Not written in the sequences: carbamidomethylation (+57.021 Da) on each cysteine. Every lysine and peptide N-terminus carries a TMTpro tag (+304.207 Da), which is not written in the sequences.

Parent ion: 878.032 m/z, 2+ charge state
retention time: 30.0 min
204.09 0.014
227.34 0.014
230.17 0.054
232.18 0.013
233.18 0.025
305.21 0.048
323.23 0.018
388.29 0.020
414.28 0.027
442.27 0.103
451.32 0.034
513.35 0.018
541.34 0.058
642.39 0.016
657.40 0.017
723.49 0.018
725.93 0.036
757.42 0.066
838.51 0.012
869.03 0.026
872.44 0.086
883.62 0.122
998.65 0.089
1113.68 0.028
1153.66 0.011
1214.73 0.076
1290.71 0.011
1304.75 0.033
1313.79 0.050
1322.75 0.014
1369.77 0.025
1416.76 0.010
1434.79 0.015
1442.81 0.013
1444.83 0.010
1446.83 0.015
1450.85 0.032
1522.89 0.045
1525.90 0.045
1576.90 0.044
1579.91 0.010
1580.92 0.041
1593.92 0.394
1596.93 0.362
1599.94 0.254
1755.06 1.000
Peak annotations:
451.32: y1 +K
883.62: y2 +K
998.65: y3 +D
1113.68: y4 +D
1214.73: y5 +T
1313.79: y6 +V
657.40: y6++
442.27: b1 +H
541.34: b2 +V
642.39: b3 +T
757.42: b4 +D
872.44: b5 +D
1304.75: b6 +K
414.28: a1
513.35: a2
869.03: parent-H2O++
1755.06: parent
305.21: cleaved tag
Top candidate: HVTDDKK
Confidence: 99%
Chemical formula: C59[13C]21H134N14[15N]6O22
Theoretical neutral mass: 1754.0508 Da
Explained intensity: 55%
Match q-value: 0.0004
Source protein: Adenylyl cyclase-associated protein 2 (Cap2, P52481)
Observed mass: 1754.049 Da

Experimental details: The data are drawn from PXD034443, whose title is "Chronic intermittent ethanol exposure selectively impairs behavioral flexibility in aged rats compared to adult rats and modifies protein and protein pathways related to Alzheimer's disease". The sample analysed here came from Rattus norvegicus. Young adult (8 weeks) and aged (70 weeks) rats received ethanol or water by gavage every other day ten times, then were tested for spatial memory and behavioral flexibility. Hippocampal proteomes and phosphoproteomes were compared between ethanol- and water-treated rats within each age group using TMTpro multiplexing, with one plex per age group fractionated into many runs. Recorded for this sample: material: hippocampus; time: young adult (8 weeks old at start); tmt mix: ethanol gavage and water gavage rats; fraction: 4. Cleavage enzyme: trypsin. Note that the instrument was Q Exactive HF.